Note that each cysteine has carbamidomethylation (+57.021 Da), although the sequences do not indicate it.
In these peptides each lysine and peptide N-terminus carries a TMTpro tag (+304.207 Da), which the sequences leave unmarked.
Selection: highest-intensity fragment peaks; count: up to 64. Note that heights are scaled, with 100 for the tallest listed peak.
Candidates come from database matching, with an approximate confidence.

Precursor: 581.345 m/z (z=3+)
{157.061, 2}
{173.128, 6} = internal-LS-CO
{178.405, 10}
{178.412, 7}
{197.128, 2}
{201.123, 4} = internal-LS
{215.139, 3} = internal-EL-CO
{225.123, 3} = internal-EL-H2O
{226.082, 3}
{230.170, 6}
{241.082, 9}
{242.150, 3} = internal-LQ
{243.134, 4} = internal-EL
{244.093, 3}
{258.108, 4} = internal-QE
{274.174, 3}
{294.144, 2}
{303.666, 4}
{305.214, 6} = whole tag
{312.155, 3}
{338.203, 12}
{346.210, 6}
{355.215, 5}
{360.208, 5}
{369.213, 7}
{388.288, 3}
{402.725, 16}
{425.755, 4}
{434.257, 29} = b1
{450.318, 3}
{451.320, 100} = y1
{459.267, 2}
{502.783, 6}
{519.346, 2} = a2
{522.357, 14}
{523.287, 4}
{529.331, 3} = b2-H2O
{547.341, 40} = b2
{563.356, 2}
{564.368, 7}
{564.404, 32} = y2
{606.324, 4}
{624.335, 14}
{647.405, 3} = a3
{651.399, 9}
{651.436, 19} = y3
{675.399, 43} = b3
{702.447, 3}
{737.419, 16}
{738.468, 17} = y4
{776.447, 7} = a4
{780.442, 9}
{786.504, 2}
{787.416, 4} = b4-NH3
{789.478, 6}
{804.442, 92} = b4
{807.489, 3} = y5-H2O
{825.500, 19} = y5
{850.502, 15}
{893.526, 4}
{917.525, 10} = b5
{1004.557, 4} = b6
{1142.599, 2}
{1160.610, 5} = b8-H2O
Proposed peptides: {"ELQELSSSIK": "99%"}
PTMs: only the fixed ones
Monoisotopic mass: 1741.0119 Da
Matched intensity: 66%
Backbone bonds with an ion: 9 of 9
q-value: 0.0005
Protein match: E3 UFM1-protein ligase 1 (UFL1, O94874)
Location: 771-780
Taxon: Homo sapiens
Observed mass: 1741.013 Da
Residues whose order the peaks leave open: none

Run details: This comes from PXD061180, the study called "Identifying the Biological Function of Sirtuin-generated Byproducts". The specimen is from Homo sapiens. The sample: strain: HCT116; material: cell lysate; extract: soluble fraction after 48-58 °C heat gradient; multiplexed treatments: water control, O-acetyl-ADP-ribose, ADP-ribose, nicotinamide, NAD, AMP (1 mM each). Enzyme used for proteolysis: trypsin. Instrument and fragmentation method: Orbitrap Fusion Lumos, HCD.